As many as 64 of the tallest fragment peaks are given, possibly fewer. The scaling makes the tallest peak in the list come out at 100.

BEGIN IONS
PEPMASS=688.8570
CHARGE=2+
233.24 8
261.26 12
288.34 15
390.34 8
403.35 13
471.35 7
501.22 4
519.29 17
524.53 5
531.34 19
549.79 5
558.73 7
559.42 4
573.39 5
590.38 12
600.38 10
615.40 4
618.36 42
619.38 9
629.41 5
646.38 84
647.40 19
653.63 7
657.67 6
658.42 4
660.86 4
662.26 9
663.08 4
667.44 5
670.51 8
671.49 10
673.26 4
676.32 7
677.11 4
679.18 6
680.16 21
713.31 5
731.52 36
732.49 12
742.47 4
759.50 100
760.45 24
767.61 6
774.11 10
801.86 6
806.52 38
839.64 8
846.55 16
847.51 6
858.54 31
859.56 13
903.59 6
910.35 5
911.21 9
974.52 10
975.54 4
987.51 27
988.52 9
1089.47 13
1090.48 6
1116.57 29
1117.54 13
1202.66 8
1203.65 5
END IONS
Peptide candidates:
1) FLEEVLDQDLR - 99%
Mods: none; Chemical formula: C61H97N15O21; Calculated monoisotopic mass: 1375.6983 Da; Mass error: +0.8 ppm; Share of listed intensity explained: 77%; Measured neutral mass: 1375.699 Da; Order not fixed by the main ion series: none
What each peak is: a2 233.24; b2 261.26; y2 288.34; b3 390.34; y3 403.35; b4-H2O 501.22; b4 519.29; y4 531.34; a5 590.38; b5-H2O 600.38; y10++ 615.40; b5 618.36; b5 iso1 619.38; y5-NH3 629.41; y5 646.38; y5 iso1 647.40; parent-H2O++ 680.16; b6 731.52; b6 iso1 732.49; y6-NH3 742.47; y6 759.50; y6 iso1 760.45; b7 846.55; b7 iso1 847.51; y7 858.54; y7 iso1 859.56; b8 974.52; b8 iso1 975.54; y8 987.51; y8 iso1 988.52; b9 1089.47; b9 iso1 1090.48; y9 1116.57; y9 iso1 1117.54; b10 1202.66; b10 iso1 1203.65

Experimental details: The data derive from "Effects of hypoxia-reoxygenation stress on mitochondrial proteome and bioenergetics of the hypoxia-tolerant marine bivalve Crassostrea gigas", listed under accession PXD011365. The sample comes from Magallana gigas. Sample conditions: material: gill mitochondria; extract: phosphoprotein-enriched mitochondrial proteins. The proteins underwent trypsin digestion. Low-resolution MS/MS; allow 0.5 m/z on fragment masses.